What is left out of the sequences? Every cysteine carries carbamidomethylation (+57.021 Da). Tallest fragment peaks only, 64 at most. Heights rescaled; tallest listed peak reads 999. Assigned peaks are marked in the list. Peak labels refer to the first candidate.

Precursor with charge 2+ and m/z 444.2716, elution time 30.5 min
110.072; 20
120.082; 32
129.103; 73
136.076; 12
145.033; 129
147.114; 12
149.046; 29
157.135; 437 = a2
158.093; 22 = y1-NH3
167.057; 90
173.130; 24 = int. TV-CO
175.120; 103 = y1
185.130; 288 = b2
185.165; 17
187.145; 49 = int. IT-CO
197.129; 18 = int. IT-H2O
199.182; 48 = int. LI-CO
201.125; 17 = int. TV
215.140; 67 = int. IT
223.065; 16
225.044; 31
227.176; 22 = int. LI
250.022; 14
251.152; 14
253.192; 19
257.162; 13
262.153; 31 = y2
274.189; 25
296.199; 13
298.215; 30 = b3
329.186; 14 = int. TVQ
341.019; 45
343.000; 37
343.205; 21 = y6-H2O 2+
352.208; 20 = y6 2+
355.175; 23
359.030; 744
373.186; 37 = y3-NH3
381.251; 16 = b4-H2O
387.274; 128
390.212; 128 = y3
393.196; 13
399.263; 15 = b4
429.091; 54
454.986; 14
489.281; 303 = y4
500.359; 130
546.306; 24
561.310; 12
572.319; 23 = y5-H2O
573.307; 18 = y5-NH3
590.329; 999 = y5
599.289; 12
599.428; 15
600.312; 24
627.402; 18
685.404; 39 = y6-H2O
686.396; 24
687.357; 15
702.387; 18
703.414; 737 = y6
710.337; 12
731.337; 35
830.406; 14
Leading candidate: ALITVQSR, probability 99%
Mods: none | Calculated monoisotopic mass: 886.5236 Da | Mass error: +5.7 ppm | Matched intensity: 64% | Cleavages seen: 6 of 7 | Protein: Importin-8 (IPO8, O15397) | Position in protein: 964-971 | Taxon: Homo sapiens | Precursor neutral mass: 886.529 Da | Order taken from the database: A1-L2

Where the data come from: The biological material was derived from Homo sapiens. Ion dissociation was performed by HCD.